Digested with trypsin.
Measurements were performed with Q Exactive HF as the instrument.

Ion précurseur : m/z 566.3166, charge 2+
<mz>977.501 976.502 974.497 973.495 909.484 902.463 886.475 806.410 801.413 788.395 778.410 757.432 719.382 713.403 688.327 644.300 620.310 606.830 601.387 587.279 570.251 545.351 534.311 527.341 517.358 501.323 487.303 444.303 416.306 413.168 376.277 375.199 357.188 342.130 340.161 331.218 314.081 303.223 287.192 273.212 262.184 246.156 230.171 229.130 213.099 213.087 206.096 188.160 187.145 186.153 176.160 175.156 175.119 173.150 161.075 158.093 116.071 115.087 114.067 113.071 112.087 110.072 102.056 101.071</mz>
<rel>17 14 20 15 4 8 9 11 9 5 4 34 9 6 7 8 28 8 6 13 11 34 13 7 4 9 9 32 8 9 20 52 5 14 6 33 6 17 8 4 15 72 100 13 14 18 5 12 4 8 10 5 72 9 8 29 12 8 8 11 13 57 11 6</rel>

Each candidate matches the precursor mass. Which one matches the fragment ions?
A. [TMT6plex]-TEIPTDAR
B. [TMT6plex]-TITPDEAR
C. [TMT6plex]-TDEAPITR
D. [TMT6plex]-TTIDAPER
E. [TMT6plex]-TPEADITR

B, [TMT6plex]-TITPDEAR.

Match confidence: firm, 99%
Peaks accounted for: 102.056 immonium E; 112.087 immonium R-NH3; 158.093 y1-NH3; 175.119 y1; 213.087 int(PD); 229.130 y2-NH3; 230.171 whole tag; 246.156 y2; 303.223 a1; 331.218 b1; 342.130 int(PDE); 357.188 y3-H2O; 375.199 y3; 413.168 int(PDEA); 416.306 a2; 444.303 b2; 517.358 a3; 527.341 b3-H2O; 545.351 b3; 570.251 y5-NH3; 587.279 y5; 688.327 y6; 757.432 b5; 801.413 y7; 886.475 b6